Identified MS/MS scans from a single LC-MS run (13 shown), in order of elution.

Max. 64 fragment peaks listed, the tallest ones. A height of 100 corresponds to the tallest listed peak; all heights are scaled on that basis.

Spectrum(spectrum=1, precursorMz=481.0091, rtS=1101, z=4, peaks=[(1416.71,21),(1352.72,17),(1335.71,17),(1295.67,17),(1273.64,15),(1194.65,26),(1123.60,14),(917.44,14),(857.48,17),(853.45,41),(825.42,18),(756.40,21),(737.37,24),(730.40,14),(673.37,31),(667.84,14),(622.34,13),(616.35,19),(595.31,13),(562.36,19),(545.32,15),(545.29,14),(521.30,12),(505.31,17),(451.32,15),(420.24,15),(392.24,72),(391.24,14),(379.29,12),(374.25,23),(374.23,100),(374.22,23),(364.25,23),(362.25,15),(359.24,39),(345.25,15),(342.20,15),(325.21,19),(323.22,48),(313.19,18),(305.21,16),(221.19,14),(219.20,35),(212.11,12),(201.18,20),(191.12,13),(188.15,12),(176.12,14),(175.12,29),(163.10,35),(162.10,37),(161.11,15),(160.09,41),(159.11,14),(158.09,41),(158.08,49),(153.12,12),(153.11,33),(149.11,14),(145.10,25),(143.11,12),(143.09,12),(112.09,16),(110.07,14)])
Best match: [+304.2054]-SIGTANRPM[+15.9949]GAGEALR (0.99)
Modifications: an iTRAQ 8-plex tag on the N-terminus and oxidation on M9
Residues the ladder does not order: T4-R7, P8-M9, G12-E13, A14-L15
Matched peaks: 112.09 is R-NH3 immonium, 158.09 is y1-NH3, 175.12 is y1, 359.24 is y3, 364.25 is a1, 392.24 is b1, 545.29 is y5, 562.36 is b3, 616.35 is y6, 673.37 is y7, 756.40 is y15-H2O²⁺, 853.45 is y9-CH4SO, 917.44 is y9, 1123.60 is y11-CH4SO, 1295.67 is y13-CH4SO, 1416.71 is y14

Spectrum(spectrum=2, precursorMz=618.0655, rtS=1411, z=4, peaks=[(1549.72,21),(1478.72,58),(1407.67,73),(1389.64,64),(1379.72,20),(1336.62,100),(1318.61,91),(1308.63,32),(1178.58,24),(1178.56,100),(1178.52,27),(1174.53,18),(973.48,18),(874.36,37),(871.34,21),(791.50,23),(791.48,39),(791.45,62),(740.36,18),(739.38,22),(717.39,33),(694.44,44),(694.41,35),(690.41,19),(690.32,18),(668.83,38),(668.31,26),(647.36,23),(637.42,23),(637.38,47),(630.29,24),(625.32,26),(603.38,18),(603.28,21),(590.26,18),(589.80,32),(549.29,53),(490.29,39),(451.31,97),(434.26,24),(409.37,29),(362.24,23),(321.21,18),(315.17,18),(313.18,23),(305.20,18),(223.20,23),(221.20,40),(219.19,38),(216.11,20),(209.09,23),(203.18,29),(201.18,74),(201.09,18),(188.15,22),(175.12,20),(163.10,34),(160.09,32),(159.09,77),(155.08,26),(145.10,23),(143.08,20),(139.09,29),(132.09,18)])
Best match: [+304.2054]-EDGRTEADASAAAEPGWK[+304.2054] (0.99)
Modifications: an iTRAQ 8-plex tag on the N-terminus and an iTRAQ 8-plex tag on K18
Residues the ladder does not order: G3-E6, A7-D8, A9-S10, G16-W17
Matched peaks: 159.09 is W immonium, 201.09 is EA internal, 434.26 is b1, 451.31 is y1, 549.29 is b2, 668.83 is b10²⁺, 694.41 is y3, 739.38 is y12²⁺, 791.48 is y4, 1178.56 is b8, 1308.63 is a10, 1318.61 is b10-H2O, 1336.62 is b10, 1389.64 is b11-H2O, 1407.67 is b11, 1478.72 is b12, 1549.72 is b13

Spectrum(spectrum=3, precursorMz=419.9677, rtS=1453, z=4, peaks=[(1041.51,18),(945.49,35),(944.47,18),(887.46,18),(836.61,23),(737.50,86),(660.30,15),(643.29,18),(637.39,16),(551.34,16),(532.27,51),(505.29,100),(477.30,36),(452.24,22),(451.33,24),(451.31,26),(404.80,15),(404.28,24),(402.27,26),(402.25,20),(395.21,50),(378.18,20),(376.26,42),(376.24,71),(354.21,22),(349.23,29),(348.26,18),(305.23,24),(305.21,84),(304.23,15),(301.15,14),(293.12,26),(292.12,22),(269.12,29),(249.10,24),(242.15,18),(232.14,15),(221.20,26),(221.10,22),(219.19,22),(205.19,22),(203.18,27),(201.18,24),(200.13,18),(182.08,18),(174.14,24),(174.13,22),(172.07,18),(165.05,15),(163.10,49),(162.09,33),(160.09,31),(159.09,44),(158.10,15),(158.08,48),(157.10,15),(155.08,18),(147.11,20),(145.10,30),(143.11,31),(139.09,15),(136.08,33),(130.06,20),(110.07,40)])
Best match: [+304.2054]-AEMPGNLQHYGR (0.99)
Modifications: an iTRAQ 8-plex tag on the N-terminus
Residues the ladder does not order: A1-E2, N6-Q8, G11-R12
Matched peaks: 110.07 is H immonium, 136.08 is Y immonium, 232.14 is y2, 269.12 is PGN internal, 305.21 is tag ion, 348.26 is a1, 378.18 is y3-NH3, 395.21 is y3, 477.30 is a2, 505.29 is b2, 532.27 is y4, 643.29 is y5-NH3, 887.46 is y7, 944.47 is y8, 1041.51 is y9

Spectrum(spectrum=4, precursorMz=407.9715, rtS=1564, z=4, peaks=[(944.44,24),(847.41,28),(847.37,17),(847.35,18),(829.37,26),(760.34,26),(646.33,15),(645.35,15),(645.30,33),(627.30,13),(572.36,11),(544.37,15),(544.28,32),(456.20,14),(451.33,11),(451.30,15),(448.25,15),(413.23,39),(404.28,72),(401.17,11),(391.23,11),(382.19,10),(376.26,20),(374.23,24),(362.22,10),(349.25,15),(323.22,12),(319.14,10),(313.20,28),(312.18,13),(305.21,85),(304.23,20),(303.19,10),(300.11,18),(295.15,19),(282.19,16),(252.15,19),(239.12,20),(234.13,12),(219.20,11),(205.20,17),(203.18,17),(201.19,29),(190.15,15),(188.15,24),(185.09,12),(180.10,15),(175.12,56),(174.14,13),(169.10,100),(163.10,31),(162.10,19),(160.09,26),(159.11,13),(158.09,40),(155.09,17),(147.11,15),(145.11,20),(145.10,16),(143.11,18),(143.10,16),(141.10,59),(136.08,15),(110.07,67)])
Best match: [+304.2054]-VPAIPSDTMTHR (0.99)
Modifications: an iTRAQ 8-plex tag on the N-terminus
Residues the ladder does not order: P2-A3, D7-M9
Matched peaks: 110.07 is H immonium, 175.12 is y1, 295.15 is y2-NH3, 312.18 is y2, 404.28 is b1, 413.23 is y3, 544.37 is a3, 572.36 is b3, 627.30 is y5-H2O, 760.34 is y6, 829.37 is y7-H2O, 847.37 is y7, 944.44 is y8

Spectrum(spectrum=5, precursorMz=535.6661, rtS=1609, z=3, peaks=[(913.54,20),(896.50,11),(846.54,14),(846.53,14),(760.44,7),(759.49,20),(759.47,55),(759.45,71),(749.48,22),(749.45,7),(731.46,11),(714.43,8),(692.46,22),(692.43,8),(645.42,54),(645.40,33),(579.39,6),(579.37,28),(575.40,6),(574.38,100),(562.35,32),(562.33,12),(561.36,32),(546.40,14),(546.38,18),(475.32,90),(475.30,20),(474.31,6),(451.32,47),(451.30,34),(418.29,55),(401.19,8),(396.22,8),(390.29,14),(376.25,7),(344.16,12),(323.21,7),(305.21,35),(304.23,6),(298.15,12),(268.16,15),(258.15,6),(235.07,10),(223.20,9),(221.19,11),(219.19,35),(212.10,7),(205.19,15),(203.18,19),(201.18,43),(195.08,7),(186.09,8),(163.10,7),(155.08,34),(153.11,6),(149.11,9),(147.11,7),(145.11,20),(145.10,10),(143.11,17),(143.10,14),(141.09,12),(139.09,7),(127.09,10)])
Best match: [+304.2054]-IGVANPGLQK[+304.2054] (0.99)
Modifications: an iTRAQ 8-plex tag on the N-terminus and an iTRAQ 8-plex tag on K10
Residues the ladder does not order: none
Matched peaks: 127.09 is PG-CO internal, 155.08 is PG internal, 186.09 is AN internal, 212.10 is NP internal, 268.16 is PGL internal, 305.21 is tag ion, 390.29 is a1, 396.22 is PGLQ internal, 418.29 is b1, 451.32 is y1, 475.32 is b2, 546.40 is a3, 562.35 is y2-NH3, 574.38 is b3, 579.37 is y2, 645.42 is b4, 692.46 is y3, 749.48 is y4, 759.47 is b5, 846.54 is y5, 896.50 is b7-NH3, 913.54 is b7

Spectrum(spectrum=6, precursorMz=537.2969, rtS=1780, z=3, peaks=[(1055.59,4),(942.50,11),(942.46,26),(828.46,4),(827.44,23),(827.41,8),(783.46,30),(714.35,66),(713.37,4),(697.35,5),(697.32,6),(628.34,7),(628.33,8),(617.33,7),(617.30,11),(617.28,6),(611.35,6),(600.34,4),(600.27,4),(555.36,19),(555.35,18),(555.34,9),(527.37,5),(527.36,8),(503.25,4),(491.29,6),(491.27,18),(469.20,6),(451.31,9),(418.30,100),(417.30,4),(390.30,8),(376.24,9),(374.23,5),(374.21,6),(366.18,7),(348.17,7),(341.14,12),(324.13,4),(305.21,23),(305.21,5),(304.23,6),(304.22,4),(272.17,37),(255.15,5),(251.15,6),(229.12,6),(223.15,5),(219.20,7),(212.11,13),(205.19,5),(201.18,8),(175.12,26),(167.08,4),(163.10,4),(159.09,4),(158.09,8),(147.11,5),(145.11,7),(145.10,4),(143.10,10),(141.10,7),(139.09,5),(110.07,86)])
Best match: [+304.2054]-IHIDLPNEQAR (0.90)
Modifications: an iTRAQ 8-plex tag on the N-terminus
Residues the ladder does not order: Q9-A10
Matched peaks: 110.07 is H immonium, 158.09 is y1-NH3, 175.12 is y1, 305.21 is tag ion, 341.14 is PNE internal, 374.21 is y3, 390.30 is a1, 418.30 is b1, 503.25 is y4, 527.36 is a2, 555.35 is b2, 600.27 is y5-NH3, 617.30 is y5, 697.32 is y6-NH3, 714.35 is y6, 783.46 is b4, 827.44 is y7, 942.46 is y8

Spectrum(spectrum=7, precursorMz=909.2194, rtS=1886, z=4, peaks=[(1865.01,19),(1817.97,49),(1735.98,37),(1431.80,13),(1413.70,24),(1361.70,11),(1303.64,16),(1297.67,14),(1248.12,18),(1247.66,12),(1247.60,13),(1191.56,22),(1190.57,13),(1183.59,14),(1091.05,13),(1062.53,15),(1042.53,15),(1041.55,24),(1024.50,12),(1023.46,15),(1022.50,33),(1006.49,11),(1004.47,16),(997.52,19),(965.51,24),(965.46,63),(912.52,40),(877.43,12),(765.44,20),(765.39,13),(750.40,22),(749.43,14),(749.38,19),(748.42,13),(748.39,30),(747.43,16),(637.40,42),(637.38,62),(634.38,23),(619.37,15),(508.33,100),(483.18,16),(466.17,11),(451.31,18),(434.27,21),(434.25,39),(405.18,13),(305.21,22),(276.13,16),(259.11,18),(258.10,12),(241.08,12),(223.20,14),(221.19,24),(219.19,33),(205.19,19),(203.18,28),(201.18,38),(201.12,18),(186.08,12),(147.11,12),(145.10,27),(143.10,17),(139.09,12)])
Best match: [+304.2054]-ESLDTDGPALK[+304.2054]EEEGGQEVEFQEGK[+304.2054] (0.99)
Modifications: an iTRAQ 8-plex tag on the N-terminus, an iTRAQ 8-plex tag on K11 and an iTRAQ 8-plex tag on K25
Residues the ladder does not order: E1-L3, D4-D6, P8-A9, L10-K11, E14-E18, E23-K25
Matched peaks: 305.21 is tag ion, 619.37 is y3-H2O, 634.38 is b3, 637.38 is y3, 747.43 is y4-H2O, 748.42 is y4-NH3, 765.44 is y4, 912.52 is y5, 965.46 is b6, 997.52 is b13²⁺, 1004.47 is b7-H2O, 1022.50 is b7, 1041.55 is y6, 1190.57 is b9, 1247.60 is b18²⁺, 1297.67 is y18-H2O²⁺, 1361.70 is b20²⁺, 1735.98 is b11, 1865.01 is b12

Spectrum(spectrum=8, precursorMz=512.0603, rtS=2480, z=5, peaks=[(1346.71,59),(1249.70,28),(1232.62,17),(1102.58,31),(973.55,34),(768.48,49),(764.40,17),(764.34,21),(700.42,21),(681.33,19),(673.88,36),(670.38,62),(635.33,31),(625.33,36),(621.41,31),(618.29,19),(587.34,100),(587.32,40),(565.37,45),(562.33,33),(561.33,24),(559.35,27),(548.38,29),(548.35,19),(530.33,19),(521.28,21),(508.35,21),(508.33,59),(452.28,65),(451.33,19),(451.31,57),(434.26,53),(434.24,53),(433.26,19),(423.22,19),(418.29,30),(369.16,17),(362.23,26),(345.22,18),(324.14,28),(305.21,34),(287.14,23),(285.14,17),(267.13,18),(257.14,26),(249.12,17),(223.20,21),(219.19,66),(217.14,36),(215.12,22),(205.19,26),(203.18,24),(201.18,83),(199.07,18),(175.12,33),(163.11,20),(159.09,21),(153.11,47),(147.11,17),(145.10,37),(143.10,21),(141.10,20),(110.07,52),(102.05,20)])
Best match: [+304.2054]-ESNEEDTEQVWHFLGK[+304.2054] (0.90)
Modifications: an iTRAQ 8-plex tag on the N-terminus and an iTRAQ 8-plex tag on K16
Residues the ladder does not order: E4-H12
Matched peaks: 102.05 is E immonium, 110.07 is H immonium, 159.09 is W immonium, 305.21 is tag ion, 434.26 is b1, 451.31 is y1, 508.33 is y2, 521.28 is b2, 587.34 is y7-NH3²⁺, 618.29 is b3-NH3, 621.41 is y3, 635.33 is b3, 768.48 is y4

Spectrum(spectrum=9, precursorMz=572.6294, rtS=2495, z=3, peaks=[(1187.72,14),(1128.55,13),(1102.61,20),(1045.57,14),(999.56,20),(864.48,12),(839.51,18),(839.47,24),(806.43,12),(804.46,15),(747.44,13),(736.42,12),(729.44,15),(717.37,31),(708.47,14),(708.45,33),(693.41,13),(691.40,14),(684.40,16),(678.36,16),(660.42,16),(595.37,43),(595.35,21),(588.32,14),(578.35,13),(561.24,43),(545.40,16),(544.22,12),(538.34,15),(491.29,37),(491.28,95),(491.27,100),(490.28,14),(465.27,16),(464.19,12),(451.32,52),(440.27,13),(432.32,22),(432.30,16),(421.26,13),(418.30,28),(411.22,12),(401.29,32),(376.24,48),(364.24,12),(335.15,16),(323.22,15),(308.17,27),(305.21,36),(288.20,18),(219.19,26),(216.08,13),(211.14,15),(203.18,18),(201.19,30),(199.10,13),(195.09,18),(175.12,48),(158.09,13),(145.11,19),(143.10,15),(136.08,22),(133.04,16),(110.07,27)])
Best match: [+304.2054]-ADPEC[+57.0215]MLGHLLR (0.99)
Modifications: an iTRAQ 8-plex tag on the N-terminus and carbamidomethylation on C5
Residues the ladder does not order: C5-M6
Matched peaks: 110.07 is H immonium, 133.04 is C(cam) immonium, 158.09 is y1-NH3, 175.12 is y1, 288.20 is y2, 308.17 is LGH internal, 364.24 is HLL internal, 376.24 is b1, 401.29 is y3, 491.28 is b2, 538.34 is y4, 578.35 is y5-NH3, 588.32 is b3, 595.37 is y5, 708.45 is y6, 717.37 is b4, 1128.55 is y9

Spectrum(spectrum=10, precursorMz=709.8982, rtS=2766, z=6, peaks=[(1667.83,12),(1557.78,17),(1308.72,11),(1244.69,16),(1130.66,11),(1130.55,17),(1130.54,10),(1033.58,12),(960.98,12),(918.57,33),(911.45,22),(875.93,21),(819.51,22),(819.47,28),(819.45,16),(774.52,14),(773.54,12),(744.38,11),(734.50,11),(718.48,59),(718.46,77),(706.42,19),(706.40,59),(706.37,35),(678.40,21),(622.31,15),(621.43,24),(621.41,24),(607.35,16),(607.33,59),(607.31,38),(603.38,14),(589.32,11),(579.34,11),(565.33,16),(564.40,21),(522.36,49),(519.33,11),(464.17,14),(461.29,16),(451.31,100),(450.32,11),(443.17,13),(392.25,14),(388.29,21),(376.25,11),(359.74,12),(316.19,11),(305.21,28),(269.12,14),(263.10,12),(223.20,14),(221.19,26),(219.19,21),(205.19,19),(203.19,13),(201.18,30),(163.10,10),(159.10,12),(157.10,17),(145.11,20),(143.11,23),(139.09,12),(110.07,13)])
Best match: [+304.2054]-STNVIVDSGGFDELGGLLK[+304.2054]PTVASQNQSLPVAK[+304.2054] (0.90)
Modifications: an iTRAQ 8-plex tag on the N-terminus, an iTRAQ 8-plex tag on K19 and an iTRAQ 8-plex tag on K33
Residues the ladder does not order: T2-N3, S8-L29
Matched peaks: 305.21 is tag ion, 359.74 is y4²⁺, 392.25 is b1, 451.31 is y1, 522.36 is y2, 579.34 is a3, 589.32 is b3-H2O, 607.33 is b3, 621.43 is y3, 706.40 is b4, 718.48 is y4, 819.47 is b5, 918.57 is b6, 1033.58 is b7

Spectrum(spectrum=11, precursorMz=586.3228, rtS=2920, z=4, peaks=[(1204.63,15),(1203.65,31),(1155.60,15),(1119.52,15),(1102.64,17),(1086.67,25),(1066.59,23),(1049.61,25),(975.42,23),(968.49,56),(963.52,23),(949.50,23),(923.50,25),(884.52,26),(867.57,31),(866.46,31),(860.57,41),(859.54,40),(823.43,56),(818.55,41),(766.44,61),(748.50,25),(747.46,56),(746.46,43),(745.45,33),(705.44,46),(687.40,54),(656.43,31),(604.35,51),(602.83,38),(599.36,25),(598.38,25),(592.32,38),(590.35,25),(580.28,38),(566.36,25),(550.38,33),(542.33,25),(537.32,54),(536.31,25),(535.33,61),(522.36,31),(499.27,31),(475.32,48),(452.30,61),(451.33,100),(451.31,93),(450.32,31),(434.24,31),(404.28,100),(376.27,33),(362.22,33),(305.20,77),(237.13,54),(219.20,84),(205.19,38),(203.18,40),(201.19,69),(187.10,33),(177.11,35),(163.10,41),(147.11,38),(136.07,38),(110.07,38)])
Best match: [+304.2054]-GLEFDTVHVLDDFVK[+304.2054] (0.99)
Modifications: an iTRAQ 8-plex tag on the N-terminus and an iTRAQ 8-plex tag on K15
Residues the ladder does not order: G1-L2, F4-D5, T6-V7, V9-D12
Matched peaks: 110.07 is H immonium, 451.33 is y1, 475.32 is b2, 550.38 is y2, 604.35 is b3, 823.43 is b12²⁺, 866.46 is b5, 949.50 is b6-H2O, 1066.59 is b7, 1203.65 is b8

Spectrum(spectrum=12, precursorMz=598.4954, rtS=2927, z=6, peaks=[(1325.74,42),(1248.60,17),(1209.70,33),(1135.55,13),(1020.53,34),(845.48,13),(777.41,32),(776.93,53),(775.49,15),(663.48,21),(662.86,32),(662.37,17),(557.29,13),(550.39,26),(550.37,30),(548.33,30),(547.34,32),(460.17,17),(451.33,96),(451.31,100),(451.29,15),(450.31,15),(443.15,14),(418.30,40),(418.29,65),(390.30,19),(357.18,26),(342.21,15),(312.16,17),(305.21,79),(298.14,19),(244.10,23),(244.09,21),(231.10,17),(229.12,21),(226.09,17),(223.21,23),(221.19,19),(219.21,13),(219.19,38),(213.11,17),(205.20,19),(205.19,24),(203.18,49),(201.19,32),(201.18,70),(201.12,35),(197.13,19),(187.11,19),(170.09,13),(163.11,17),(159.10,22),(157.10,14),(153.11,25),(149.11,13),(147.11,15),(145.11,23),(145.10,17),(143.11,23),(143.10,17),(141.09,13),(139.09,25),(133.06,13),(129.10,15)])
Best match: [+304.2054]-LEDK[+304.2054]DDLDVTELTNEDLLDQLVK[+304.2054] (0.90)
Modifications: an iTRAQ 8-plex tag on the N-terminus, an iTRAQ 8-plex tag on K4 and an iTRAQ 8-plex tag on K23
Residues the ladder does not order: K4-D5, L7-D8, V9-Q20
Matched peaks: 357.18 is LDQ internal, 390.30 is a1, 418.30 is b1, 451.31 is y1, 460.17 is TNED internal, 547.34 is b2, 550.39 is y2, 662.37 is b3, 662.86 is b6²⁺, 663.48 is y3, 776.93 is b8²⁺, 1209.70 is b5

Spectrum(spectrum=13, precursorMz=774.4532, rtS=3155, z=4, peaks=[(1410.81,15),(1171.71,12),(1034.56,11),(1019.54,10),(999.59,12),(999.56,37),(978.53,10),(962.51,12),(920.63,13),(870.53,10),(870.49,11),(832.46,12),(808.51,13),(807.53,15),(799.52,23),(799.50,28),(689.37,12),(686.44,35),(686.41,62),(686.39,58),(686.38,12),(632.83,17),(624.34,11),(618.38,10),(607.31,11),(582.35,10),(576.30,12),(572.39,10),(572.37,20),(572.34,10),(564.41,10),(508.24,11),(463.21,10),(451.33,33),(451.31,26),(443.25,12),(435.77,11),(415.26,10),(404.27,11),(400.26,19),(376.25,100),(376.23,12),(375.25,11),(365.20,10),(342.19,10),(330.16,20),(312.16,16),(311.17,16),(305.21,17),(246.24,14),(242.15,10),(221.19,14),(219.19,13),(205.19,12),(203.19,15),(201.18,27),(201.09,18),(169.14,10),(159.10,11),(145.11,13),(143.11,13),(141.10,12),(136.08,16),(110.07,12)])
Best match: [+304.2054]-APVNIAELTDLLIQQNHIGSVIK[+304.2054] (0.90)
Modifications: an iTRAQ 8-plex tag on the N-terminus and an iTRAQ 8-plex tag on K23
Residues the ladder does not order: P2-V3, L8-Q15, N16-I18, G19-V21, I22-K23
Matched peaks: 110.07 is H immonium, 305.21 is tag ion, 311.17 is PVN internal, 376.25 is b1, 404.27 is y5²⁺, 443.25 is LTDL internal, 564.41 is y2, 572.37 is b3, 686.41 is b4, 799.50 is b5, 807.53 is y5, 870.53 is b6, 999.59 is b7, 1171.71 is y8, 1410.81 is y10-NH3

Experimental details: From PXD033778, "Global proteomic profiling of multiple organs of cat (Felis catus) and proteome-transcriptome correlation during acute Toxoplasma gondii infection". The sample under study is from Felis catus. Recorded for this sample: time: 7 days post-infection. Cleavage enzyme: trypsin. The peptides were measured on TripleTOF 5600.